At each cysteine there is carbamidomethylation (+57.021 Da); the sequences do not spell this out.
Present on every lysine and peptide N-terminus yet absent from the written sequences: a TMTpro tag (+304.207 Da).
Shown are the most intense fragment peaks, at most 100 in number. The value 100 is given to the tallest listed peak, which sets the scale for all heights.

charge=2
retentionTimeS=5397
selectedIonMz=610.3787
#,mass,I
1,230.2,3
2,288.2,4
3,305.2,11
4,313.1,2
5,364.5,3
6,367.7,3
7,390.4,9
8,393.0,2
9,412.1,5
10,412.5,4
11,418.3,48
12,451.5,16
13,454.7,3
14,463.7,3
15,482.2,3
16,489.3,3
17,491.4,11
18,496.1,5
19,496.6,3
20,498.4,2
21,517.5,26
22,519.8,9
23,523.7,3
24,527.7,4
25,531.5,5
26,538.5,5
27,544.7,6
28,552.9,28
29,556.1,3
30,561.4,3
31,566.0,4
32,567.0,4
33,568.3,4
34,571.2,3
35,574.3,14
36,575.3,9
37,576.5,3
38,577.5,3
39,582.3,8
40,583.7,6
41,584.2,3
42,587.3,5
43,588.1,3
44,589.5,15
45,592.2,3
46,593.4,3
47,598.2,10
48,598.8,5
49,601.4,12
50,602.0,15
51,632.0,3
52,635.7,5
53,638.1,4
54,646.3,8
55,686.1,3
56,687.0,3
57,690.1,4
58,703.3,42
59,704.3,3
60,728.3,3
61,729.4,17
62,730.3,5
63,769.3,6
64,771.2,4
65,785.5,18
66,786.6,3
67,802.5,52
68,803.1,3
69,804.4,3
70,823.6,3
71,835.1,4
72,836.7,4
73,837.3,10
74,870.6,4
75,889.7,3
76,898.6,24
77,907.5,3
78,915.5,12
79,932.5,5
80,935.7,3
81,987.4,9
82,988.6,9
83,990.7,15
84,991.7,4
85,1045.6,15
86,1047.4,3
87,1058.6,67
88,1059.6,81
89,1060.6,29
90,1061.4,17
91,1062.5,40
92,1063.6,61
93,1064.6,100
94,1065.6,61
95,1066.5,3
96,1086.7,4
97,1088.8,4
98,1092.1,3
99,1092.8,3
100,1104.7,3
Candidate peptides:
* LVGPGGIFR - firm
PTMs: only the fixed ones
Elemental formula: C51[13C]7H95N13[15N]2O13
Calculated monoisotopic mass: 1218.7409 Da
Precursor mass error: +1.6 ppm
Matched intensity: 25%
Bond coverage: 6 of 8
Protein match: Cadherin-related family member 1 (Cdhr1, Q8VHP6)
Location: 400-408
Taxon: Mus musculus
Order taken from the database: P4-G6
Fragment ions:
ion	m/z
y8	802.5
b1	418.3
y7	703.3
b2	517.5
b7	898.6
b6	785.5
b8	1045.6
b3	574.3
parent-H2O^2	601.4
y2-NH3	305.2
a1	390.4
y6	646.3
a7	870.6
b6 M+1	786.6
y7 M+1	704.3

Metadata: Biological source: Mus musculus. Recorded for this sample: material: retina; mixed conditions: nine mouse strains at 4, 12 and 18 months, both sexes, plus pooled carrier channel. Proteolytic enzyme: trypsin. MS/MS on Orbitrap Eclipse, fragmentation by CID. Expect fragment mass errors of up to 0.5 m/z.